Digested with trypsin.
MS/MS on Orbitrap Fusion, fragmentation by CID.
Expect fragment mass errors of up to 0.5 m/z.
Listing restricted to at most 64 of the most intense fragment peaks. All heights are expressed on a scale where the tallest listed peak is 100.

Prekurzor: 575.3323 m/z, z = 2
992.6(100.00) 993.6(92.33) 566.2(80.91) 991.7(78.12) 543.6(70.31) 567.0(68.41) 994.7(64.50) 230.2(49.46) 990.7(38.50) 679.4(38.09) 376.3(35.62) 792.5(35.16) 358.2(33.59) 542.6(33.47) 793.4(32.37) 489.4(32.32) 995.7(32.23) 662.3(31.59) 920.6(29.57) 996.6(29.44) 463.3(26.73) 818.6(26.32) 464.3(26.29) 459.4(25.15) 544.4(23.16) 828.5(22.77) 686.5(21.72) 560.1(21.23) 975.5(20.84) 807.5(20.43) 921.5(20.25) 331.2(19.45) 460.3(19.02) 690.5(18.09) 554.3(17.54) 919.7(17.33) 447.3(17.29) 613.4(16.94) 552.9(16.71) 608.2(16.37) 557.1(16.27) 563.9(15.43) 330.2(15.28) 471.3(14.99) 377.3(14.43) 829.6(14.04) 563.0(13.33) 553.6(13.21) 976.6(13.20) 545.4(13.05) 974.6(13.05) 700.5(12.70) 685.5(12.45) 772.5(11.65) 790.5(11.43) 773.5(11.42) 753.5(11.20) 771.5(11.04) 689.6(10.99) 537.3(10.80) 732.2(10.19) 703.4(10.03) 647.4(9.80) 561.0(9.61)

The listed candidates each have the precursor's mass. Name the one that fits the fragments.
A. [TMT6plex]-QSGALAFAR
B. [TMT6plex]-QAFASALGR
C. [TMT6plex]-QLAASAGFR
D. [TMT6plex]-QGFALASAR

[TMT6plex]-QLAASAGFR, labeled C.

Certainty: confident, 99%
Fragment annotation: a1 330.2; b1 358.2; b2 471.3; y5 537.3; b3 542.6; parent-18^2+ 566.2; y6 608.2; b4 613.4; y7 679.4; b5 700.5; b6-18 753.5; b6 771.5; y8 792.5; b7 828.5; b7 iso1 829.6; b8 975.5; b8 iso1 976.6